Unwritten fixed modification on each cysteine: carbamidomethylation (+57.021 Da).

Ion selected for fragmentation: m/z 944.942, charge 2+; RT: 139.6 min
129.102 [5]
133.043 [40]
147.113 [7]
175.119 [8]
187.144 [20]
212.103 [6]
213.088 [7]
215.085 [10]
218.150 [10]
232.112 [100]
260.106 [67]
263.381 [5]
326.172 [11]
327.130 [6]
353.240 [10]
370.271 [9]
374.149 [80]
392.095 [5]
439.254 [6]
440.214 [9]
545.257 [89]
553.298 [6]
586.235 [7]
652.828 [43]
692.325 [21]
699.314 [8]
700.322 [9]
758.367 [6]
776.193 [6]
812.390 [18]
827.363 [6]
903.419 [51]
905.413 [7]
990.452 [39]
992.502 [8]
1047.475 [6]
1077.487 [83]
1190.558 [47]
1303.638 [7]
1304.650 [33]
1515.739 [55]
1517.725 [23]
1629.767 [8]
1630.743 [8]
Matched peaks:
y1-H2O 129.10
a1 133.04
y1 147.11
int(NP) 212.10
int(PD) 213.09
y2 218.15
a2 232.11
b2 260.11
int(PDL) 326.17
int(NPD) 327.13
b3 374.15
int(PDLL) 439.25
int(NPDL) 440.21
y5 545.26
y6 692.33
b6 699.31
y14++ 758.37
b7 812.39
y8 903.42
y9 990.45
y10 1077.49
y11 1190.56
y14 1515.74
y15 1629.77
Suggested sequence: CVNPDLLSSPNFPDDAK (0.99)
PTMs: only the fixed ones; Chemical formula: C81H125N21O29S; Source protein: Alanine aminotransferase 1 (GPT, P24298); Measured neutral mass: 1887.869 Da; Order not fixed by the main ion series: C1-V2, P4-L6, P10-N11, P13-D15

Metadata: The sample originates from Homo sapiens. Sample conditions: method: Q Exactive, LC-MS/MS. How were the ions fragmented? By HCD.